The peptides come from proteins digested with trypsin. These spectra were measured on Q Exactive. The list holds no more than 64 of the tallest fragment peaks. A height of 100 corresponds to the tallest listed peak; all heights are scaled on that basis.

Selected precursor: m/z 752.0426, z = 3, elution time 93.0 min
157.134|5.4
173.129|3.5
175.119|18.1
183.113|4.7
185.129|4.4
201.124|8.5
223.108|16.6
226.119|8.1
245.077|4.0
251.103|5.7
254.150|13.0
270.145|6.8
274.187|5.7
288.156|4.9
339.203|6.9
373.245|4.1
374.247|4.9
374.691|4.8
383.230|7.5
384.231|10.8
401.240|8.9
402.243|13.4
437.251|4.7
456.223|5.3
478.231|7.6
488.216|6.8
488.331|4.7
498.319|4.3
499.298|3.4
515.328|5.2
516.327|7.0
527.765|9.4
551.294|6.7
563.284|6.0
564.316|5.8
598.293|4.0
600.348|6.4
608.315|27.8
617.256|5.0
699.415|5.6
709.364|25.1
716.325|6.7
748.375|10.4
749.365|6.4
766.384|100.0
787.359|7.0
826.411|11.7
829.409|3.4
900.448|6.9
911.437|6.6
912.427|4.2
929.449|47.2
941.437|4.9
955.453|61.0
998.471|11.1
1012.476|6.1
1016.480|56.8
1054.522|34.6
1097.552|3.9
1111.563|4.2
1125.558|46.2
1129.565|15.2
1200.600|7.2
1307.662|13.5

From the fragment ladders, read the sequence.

Precursor neutral mass is 2253.106 Da (m/z 752.0426, charge state 3+).

The y series goes from the C-terminus, and its starting value is water plus a proton (19.018):
y1 175.119: +156.101 = R
y2 274.187: +99.068 = V
y3 437.251: +163.064 = Y
y4 551.294: +114.043 = N
y5 608.315: +57.021 = G
y6 709.364: +101.049 = T
y7 766.384: +57.020 = G
y8 929.449: +163.065 = Y
y9 1016.480: +87.031 = S
y10 1129.565: +113.085 = L/I
y11 1200.600: +71.035 = A
Delta mass, final y ion to intact peptide (MH+): 1053.51 = a gap that this step does not resolve

b ladder as read from the N-terminus, with a proton (1.007) as the base:
b? 339.203: +338.196 = a gap that this step does not resolve
b? 564.316: +225.113 = possibly P + Q
b? 826.411: +262.095 = possibly D + F, or M + M
b? 955.453: +129.042 = E
b? 1054.522: +99.069 = V
b? 1125.558: +71.036 = A

From these steps alone: [338.196 Da][225.113 Da][262.095 Da]EVALSYGTGNYVR. L stands for leucine or isoleucine, which have the same mass.

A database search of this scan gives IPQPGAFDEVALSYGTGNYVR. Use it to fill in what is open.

338.196 = IPQ (calculated 338.195)
225.113 = PGA (calculated 225.111)
262.095 = FD (calculated 262.095)
Peptide mass: 2253.107 Da (calculated).

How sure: confident
Fragment annotation: 157.134 = internal-AL-CO; 173.129 = internal-LS-CO; 175.119 = y1; 183.113 = internal-LS-H2O; 185.129 = internal-AL; 201.124 = internal-LS; 223.108 = internal-SY-CO; 226.119 = internal-PQ; 245.077 = internal-DE; 251.103 = internal-SY; 274.187 = y2; 339.203 = b3; 374.691 = y7-H2O^2; 437.251 = y3; 456.223 = y8-H2O^2; 488.216 = internal-PGAFD; 551.294 = y4; 564.316 = b6; 608.315 = y5; 617.256 = internal-PGAFDE; 709.364 = y6; 748.375 = y7-H2O; 749.365 = y7-NH3; 766.384 = y7; 826.411 = b8; 911.437 = y8-H2O; 912.427 = y8-NH3; 929.449 = y8; 955.453 = b9; 998.471 = y9-H2O; 1016.480 = y9; 1054.522 = b10; 1111.563 = y10-H2O; 1125.558 = b11; 1129.565 = y10; 1200.600 = y11; 1307.662 = b13-H2O